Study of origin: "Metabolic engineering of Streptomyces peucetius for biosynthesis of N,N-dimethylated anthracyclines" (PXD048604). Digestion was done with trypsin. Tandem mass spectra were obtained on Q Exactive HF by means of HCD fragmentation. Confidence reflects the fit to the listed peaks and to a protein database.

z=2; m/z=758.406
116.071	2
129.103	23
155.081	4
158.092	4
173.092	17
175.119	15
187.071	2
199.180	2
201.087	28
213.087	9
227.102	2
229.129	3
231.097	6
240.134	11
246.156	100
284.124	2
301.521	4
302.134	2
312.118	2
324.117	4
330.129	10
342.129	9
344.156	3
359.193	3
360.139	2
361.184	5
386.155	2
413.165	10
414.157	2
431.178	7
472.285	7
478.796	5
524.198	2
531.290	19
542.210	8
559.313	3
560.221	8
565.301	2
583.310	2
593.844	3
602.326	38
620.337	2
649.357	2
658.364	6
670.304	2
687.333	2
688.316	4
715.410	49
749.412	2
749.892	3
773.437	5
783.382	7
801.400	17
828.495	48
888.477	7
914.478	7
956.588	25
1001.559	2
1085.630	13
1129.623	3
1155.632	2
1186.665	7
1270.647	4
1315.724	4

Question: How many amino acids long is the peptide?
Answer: Residues: 14.

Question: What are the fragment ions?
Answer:
y1-NH3: 158.092
a2: 173.092
y1: 175.119
internal DA: 187.071
b2: 201.087
internal ET-H2O: 213.087
y2-NH3: 229.129
internal ET: 231.097
y2: 246.156
a3: 302.134
b3-H2O: 312.118
b3: 330.129
internal EET-H2O: 342.129
y3-NH3: 344.156
internal TEK: 359.193
internal EET: 360.139
y3: 361.184
b4-H2O: 413.165
b4: 431.178
y9 2+: 478.796
y5: 531.290
b5-H2O: 542.210
b5: 560.221
y11 2+: 593.844
y6: 602.326
y12-H2O 2+: 649.357
y12 2+: 658.364
b6-H2O: 670.304
b6: 688.316
y7: 715.410
prec-NH3 2+: 749.892
b7-H2O: 783.382
b7: 801.400
y8: 828.495
b8: 914.478
y9: 956.588
y10: 1085.630
b11: 1155.632
b12: 1270.647
y12: 1315.724

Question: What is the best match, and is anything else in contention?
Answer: AEETEKLIAGIDAR (confidence 99%)
Apparently also in the isolation window: MEQQLDTLSPVTR/2 at m/z 759.38, with y4 472.285, y8 888.477, y9 1001.559, y10 1129.623